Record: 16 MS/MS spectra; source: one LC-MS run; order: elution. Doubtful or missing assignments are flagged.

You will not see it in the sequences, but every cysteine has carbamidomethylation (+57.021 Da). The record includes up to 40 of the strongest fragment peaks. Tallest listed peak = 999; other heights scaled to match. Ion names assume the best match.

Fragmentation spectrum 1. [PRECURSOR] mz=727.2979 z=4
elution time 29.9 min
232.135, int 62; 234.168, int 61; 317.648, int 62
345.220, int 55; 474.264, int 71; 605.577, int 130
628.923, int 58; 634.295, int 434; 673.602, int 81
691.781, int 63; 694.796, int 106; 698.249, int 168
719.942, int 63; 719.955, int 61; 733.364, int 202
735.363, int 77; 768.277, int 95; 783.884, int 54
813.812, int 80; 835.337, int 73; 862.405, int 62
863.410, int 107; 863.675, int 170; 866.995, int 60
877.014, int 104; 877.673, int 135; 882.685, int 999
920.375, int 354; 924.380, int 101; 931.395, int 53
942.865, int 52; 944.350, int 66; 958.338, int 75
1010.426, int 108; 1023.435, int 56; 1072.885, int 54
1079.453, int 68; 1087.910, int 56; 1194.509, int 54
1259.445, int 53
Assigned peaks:
- y2, 232.135
- y5^2, 317.648
- y3, 345.220
- y4, 474.264
- b17^3, 628.923
- y5, 634.295
- y17^3, 673.602
- y12^2, 694.796
- y6, 733.364
- y7, 862.405
- y22^3, 863.675
- y23^3, 882.685
- y24^3, 920.375
- b17^2, 942.865
- y10, 1194.509
Top candidate: FLGSGECHCHEGFHGTACEVCELGR (confident)
Chemical formula: C119H176N38O40S4
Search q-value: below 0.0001
Protein's organism: Homo sapiens

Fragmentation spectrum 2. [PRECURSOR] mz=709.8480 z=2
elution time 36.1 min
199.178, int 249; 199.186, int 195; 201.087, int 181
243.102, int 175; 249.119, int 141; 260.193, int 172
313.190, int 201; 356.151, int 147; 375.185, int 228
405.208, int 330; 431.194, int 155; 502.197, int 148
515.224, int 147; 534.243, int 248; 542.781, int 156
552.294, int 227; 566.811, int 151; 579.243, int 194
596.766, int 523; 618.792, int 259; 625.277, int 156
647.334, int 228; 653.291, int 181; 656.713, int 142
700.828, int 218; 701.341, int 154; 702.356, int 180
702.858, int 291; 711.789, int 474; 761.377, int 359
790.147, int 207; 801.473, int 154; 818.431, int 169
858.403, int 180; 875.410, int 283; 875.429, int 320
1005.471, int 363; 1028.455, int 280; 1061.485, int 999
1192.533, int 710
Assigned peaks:
- a2, 199.178
- y3, 405.208
- int LMGE, 431.194
- y10^2, 596.766
- y5, 647.334
- parent-NH3^2, 701.341
- y6, 761.377
- y7-NH3, 858.403
- y7, 875.429
- y9, 1061.485
- y10, 1192.533
Top candidate: LLMGENNLETER (confident)
Chemical formula: C58H99N17O22S
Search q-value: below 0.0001
Protein's organism: Homo sapiens

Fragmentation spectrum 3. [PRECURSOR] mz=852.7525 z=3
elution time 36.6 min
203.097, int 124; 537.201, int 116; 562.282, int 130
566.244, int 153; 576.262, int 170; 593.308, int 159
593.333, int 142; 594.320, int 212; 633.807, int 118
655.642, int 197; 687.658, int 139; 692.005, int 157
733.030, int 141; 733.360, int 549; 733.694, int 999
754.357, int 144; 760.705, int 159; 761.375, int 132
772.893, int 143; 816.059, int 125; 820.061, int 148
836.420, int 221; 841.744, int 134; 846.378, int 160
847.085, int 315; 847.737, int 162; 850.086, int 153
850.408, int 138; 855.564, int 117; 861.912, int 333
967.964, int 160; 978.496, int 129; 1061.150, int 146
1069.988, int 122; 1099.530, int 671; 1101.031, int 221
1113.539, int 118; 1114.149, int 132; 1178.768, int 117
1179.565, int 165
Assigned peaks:
- b9^2, 576.262
- y5, 593.333
- b12^2, 754.357
- y19^3, 760.705
- parent-NH3^3, 847.085
- y16^2, 967.964
Top candidate: LYHAHTYQHLQDVDIEPYVSK (tentative)

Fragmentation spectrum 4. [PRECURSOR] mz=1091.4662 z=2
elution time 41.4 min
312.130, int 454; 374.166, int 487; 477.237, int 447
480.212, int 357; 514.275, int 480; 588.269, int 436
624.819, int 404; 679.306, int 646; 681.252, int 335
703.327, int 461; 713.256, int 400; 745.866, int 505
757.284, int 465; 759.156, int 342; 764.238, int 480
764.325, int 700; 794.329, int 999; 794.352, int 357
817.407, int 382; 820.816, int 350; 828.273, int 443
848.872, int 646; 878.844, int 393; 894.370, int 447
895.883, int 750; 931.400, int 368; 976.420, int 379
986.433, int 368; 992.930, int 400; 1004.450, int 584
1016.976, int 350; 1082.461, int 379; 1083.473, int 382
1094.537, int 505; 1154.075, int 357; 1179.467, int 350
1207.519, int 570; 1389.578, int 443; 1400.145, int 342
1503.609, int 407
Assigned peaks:
- int SASQ, 374.166
- b5, 480.212
- b7, 679.306
- y6, 764.325
- b8, 794.329
- y8, 976.420
- b10, 1004.450
- parent-H2O^2, 1082.461
- y13, 1503.609
Top candidate: SFSASQADPLSDPDQMNEDK (fairly confident)
Chemical formula: C89H136N24O38S
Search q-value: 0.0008
Protein's organism: Homo sapiens

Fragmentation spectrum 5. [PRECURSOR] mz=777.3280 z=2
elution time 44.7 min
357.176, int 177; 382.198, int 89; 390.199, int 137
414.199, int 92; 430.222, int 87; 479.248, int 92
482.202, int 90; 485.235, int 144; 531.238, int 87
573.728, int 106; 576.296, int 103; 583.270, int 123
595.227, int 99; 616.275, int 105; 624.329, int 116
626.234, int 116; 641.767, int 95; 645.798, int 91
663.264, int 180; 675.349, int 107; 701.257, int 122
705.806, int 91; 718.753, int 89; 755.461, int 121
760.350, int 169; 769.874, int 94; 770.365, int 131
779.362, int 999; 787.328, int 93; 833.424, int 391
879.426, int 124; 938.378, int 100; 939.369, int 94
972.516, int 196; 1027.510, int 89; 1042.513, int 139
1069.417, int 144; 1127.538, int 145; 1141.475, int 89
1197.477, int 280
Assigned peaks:
- b3, 357.176
- b4, 414.199
- b5, 485.235
- y5-CH4SO, 531.238
- b6, 616.275
- y12^2, 663.264
- y8, 938.378
- y9, 1069.417
- y11, 1197.477
Top candidate: DLQGAMDDLDADM[Oxidation]K (fairly confident)
Chemical formula: C61H100N16O27S2
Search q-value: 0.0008
Protein's organism: Homo sapiens

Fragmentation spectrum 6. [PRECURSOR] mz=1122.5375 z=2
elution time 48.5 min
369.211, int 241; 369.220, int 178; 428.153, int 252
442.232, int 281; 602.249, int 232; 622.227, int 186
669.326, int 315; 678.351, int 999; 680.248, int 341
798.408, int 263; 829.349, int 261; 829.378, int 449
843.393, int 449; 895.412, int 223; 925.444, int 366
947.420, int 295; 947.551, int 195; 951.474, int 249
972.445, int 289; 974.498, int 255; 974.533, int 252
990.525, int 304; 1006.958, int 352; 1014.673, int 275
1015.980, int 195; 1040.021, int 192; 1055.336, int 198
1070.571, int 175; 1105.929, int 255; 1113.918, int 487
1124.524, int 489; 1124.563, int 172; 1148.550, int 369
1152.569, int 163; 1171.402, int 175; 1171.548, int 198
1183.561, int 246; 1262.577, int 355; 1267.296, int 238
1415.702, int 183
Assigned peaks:
- y3, 369.220
- b7, 669.326
- y6, 678.351
- b8, 829.378
- y9, 974.498
- y11, 1148.550
- b12, 1183.561
- y14, 1415.702
Top candidate: VGPAACLCPGLSSPAQPPDPPR (fairly confident)
Chemical formula: C96H154N28O30S2
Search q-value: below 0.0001
Protein's organism: Homo sapiens

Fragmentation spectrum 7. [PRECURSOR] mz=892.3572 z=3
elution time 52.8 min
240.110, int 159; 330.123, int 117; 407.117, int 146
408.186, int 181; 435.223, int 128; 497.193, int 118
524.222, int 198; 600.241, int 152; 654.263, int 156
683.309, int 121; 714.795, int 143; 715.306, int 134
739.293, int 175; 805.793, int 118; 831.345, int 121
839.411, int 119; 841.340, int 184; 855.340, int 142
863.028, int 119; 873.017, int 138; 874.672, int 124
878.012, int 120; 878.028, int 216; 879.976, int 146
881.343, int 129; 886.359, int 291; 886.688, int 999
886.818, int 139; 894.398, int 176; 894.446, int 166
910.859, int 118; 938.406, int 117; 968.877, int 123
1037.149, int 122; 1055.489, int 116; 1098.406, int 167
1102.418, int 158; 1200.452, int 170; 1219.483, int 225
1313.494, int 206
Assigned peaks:
- y3, 408.186
- y9^2, 600.241
- y5, 654.263
- b6, 683.309
- b8, 855.340
- parent-H2O^3, 886.359
- parent-NH3^3, 886.688
- y14^2, 910.859
- y8, 1098.406
- b10, 1102.418
- y10, 1313.494
Top candidate: HTDESLGDCSFLNTCFHMDTCK (fairly confident)
Chemical formula: C109H163N31O40S4
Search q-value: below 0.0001
Protein's organism: Homo sapiens

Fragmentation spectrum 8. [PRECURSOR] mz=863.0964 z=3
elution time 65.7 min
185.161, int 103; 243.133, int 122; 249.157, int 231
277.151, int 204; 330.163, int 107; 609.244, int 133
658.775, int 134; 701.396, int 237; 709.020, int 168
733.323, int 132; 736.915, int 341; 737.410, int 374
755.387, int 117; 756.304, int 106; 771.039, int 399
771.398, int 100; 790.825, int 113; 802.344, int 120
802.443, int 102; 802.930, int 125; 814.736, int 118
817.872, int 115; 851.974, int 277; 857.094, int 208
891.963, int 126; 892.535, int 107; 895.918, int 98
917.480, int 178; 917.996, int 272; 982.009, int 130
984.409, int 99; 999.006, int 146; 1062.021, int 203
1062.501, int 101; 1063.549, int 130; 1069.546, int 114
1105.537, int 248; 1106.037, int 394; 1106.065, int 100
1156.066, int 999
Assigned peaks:
- a2, 249.157
- b2, 277.151
- y13^2, 701.396
- y14^2, 736.915
- y14^2 13C, 737.410
- y15^2, 802.443
- y16^2, 851.974
- parent-H2O^3, 857.094
- y17^2, 917.480
- y18^2, 982.009
- b8, 984.409
- y19^2, 1062.021
- y20^2, 1105.537
- y20^2 13C, 1106.037
- y21^2, 1156.066
Top candidate: YITSCEMVMAPVHEAVVSLHVSK (fairly confident)
Chemical formula: C113H183N29O34S3
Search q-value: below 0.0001
Protein's organism: Homo sapiens

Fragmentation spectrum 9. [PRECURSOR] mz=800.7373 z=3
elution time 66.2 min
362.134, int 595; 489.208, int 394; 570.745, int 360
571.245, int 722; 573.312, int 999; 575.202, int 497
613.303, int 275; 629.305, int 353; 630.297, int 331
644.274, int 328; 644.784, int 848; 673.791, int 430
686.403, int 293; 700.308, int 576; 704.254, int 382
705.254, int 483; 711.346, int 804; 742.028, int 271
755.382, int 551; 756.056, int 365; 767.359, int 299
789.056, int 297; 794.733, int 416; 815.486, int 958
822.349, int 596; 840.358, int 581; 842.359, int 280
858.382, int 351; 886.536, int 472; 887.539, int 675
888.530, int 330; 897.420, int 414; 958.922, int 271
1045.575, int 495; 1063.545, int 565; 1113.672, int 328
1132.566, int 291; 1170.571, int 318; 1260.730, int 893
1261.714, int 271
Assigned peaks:
- b8^2, 489.208
- b9^2, 570.745
- b10^2, 644.274
- parent-H2O^3, 794.733
- y7, 815.486
- b7-H2O, 822.349
- b7, 840.358
- y8, 886.536
- y19^2, 1063.545
- y11, 1113.672
- y12, 1260.730
Top candidate: HHSDLYSHYFGGLAETVLVVR (fairly confident)
Chemical formula: C110H162N30O31
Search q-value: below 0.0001
Protein's organism: Homo sapiens

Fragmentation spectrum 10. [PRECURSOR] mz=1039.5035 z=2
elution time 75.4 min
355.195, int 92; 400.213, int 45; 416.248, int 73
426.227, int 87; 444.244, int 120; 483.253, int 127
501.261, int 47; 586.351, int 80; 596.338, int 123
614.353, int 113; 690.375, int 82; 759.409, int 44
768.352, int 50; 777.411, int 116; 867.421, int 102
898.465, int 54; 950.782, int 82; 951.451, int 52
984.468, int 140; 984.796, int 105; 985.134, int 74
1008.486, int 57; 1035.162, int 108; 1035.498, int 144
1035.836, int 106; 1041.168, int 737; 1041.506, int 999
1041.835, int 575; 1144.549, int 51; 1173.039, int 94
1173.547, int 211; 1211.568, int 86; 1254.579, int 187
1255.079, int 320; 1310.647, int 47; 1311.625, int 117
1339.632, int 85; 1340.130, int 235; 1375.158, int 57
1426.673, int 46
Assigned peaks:
- y6, 690.375
- b7, 768.352
- b8, 867.421
- y10, 1211.568
- y11, 1310.647
Top candidate: LFYSADAVCFDVDSTVIR (tentative)

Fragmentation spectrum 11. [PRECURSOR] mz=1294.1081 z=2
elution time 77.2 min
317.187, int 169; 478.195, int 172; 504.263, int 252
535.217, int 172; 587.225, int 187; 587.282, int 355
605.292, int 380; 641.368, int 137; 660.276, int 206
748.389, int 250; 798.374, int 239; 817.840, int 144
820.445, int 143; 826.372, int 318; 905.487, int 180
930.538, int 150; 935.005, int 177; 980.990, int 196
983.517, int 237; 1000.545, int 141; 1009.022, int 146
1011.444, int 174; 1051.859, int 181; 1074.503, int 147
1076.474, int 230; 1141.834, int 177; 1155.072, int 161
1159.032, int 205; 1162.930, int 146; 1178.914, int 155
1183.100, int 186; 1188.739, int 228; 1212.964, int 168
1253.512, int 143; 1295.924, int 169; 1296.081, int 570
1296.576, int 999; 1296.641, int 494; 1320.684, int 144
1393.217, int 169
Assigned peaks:
- y4, 504.263
- b6-H2O, 587.282
- b6, 605.292
- y6, 748.389
- b10, 1011.444
- y10-NH3, 1074.503
- y20-NH3^2, 1076.474
Top candidate: SFLADAGYGEQELDANSALMELDK (tentative)

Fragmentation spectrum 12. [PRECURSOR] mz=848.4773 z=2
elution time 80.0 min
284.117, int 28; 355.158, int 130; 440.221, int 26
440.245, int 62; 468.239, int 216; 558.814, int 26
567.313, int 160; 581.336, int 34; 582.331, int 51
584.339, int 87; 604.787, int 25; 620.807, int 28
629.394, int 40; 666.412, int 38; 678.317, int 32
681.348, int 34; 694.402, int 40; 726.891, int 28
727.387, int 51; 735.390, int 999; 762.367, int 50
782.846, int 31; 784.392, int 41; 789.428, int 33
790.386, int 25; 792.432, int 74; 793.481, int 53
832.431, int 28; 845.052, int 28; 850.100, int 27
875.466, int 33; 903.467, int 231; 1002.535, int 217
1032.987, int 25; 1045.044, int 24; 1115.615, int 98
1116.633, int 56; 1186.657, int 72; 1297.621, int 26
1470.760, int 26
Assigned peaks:
- int PADA, 355.158
- int PADALV, 567.313
- b6, 581.336
- y5, 629.394
- a7, 666.412
- b7, 694.402
- y13^2, 735.390
- y6, 789.428
- b8, 793.481
- y7, 903.467
- y8, 1002.535
- y9, 1115.615
- y10, 1186.657
Top candidate: LLPADALVNCDLLLR (confident)
Chemical formula: C75H130N20O22S
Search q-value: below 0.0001
Protein's organism: Homo sapiens

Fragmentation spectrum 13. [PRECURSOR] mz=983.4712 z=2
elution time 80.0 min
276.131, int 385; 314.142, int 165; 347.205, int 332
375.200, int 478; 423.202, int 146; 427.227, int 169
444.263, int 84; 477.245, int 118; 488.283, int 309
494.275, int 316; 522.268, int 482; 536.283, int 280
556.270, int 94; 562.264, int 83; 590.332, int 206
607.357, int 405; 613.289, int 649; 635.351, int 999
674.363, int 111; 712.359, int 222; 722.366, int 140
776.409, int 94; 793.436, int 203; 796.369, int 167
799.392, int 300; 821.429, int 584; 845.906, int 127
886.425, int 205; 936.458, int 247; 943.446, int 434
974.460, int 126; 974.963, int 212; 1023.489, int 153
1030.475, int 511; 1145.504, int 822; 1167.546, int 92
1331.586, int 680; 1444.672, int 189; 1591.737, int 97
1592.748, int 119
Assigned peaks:
- b5, 556.270
- b8, 943.446
- parent-H2O^2, 974.460
- parent-NH3^2, 974.963
- y9, 1023.489
Top candidate: LMDVPNCIWSGGFEVNK (tentative)

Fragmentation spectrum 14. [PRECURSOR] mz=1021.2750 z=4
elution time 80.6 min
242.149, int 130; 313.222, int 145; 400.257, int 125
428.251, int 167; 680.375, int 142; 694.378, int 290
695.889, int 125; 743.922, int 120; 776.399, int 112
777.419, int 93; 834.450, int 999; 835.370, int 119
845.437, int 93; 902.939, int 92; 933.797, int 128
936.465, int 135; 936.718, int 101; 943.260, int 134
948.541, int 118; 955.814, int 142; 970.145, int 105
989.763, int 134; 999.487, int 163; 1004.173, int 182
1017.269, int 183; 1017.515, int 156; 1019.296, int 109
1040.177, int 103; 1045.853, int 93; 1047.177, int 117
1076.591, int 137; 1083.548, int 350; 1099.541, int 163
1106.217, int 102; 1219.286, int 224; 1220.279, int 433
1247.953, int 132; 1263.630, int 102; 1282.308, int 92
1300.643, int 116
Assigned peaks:
- b3, 242.149
- a5, 400.257
- b5, 428.251
- b13^2, 694.378
- b14^2, 743.922
- y7, 834.450
- b30^3, 1045.853
- b31^3, 1083.548
- y34^3, 1247.953
Top candidate: AGLVSPELHEQLLVAEQAVTGHHDPFSGSQIPLFQAMK (tentative)

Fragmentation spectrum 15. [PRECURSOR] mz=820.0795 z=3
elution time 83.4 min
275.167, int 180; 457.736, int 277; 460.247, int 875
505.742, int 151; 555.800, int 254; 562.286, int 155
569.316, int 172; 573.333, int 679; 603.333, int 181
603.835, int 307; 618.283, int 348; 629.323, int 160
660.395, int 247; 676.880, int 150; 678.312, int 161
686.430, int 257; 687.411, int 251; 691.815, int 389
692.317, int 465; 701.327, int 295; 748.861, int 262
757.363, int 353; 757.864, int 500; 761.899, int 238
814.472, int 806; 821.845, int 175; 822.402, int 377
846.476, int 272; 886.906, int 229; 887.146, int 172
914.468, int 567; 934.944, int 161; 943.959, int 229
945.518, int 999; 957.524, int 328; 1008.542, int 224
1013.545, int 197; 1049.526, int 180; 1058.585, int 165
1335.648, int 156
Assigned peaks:
- y2, 275.167
- y4, 460.247
- y5, 573.333
- y10^2, 603.333
- b12-H2O^2, 618.283
- y6, 686.430
- b13-H2O^2, 691.815
- b13-NH3^2, 692.317
- b14-NH3^2, 748.861
- b14^2, 757.363
- b14^2 13C, 757.864
- y7, 814.472
- b16^2, 886.906
- y17-NH3^2, 914.468
- b17-NH3^2, 934.944
- y8, 945.518
- y9, 1058.585
Top candidate: EQLQDHATSVGSFLMQLLGQQK (fairly confident)
Chemical formula: C106H172N30O35S
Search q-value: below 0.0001
Protein's organism: Homo sapiens

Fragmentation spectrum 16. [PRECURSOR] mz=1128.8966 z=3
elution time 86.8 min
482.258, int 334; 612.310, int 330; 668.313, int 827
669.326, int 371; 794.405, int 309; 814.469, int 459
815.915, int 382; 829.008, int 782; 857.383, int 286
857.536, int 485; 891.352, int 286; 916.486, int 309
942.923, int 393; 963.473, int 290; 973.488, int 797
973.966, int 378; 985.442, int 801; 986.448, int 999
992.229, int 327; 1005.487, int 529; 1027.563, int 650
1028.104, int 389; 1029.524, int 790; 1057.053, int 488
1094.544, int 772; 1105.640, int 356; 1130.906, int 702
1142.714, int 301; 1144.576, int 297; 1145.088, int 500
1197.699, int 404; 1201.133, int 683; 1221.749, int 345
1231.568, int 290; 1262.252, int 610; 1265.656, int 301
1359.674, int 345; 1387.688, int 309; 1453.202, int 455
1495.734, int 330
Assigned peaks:
- y4, 482.258
- y6, 668.313
- b16-H2O^2, 963.473
- y9, 985.442
- b18^2, 1094.544
- b24^2, 1387.688
- b26^2, 1495.734
Top candidate: ELEVPHFHHELVYEAIIMVLESTGESTFK (leaning)

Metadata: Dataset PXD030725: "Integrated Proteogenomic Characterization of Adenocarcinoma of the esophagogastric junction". Sample from Homo sapiens. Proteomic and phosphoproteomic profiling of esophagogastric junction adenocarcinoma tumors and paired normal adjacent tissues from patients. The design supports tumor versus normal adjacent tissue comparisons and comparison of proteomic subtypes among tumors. Experimental condition: material: esophagogastric junction tissue. Proteins were subjected to digestion with trypsin. For these measurements the instrument was autoflex.